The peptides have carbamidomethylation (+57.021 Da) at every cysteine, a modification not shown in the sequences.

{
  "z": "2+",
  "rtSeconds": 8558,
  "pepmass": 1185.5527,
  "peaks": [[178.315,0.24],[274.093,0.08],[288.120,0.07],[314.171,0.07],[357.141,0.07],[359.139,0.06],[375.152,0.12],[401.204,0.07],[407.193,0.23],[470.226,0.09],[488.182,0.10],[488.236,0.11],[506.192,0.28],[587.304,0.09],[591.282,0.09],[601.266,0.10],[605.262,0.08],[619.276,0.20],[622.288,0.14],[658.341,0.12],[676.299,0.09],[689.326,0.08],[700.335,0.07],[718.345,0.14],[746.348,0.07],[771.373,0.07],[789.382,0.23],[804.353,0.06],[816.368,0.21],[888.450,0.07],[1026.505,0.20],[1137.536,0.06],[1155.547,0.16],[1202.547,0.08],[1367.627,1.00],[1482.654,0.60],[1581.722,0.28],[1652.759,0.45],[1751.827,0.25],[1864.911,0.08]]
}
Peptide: MSSAEIVAVDPDEPIHGPPFDF - 90%
Elemental formula: C107H156N24O35S
Bonds covered: 10 of 21
Measured neutral mass: 2369.091 Da
Termini: one end was not made by the enzyme
Order not fixed by the main ion series: M1-E5, P11-D12, P14-I15, H16-G17, P18-F22
Fragment ions: 622.29 y5 | 816.37 y7 | 1026.51 y9 | 1155.55 y10 | 1367.63 y12 | 1482.65 y13 | 1581.72 y14 | 1652.76 y15 | 1751.83 y16 | 1864.91 y17 | 506.19 b5 | 619.28 b6 | 718.35 b7 | 789.38 b8 | 888.45 b9 | 1137.54 y10-18 | 359.14 b4-18 | 488.18 b5-18 | 601.27 b6-18 | 700.34 b7-18 | 771.37 b8-18 | 591.28 a6 | 288.12 int(SAE) | 314.17 int(AEI) | 375.15 int(SSAE) | 401.20 int(SAEI) | 689.33 int(PDEPIH)

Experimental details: Species sampled: Homo sapiens. Sample details: method: Orbitrap Fusion Lumos, chymotrypsin digest, EThcD. Cleavage enzyme: chymotrypsin. The fragmentation method was HCD.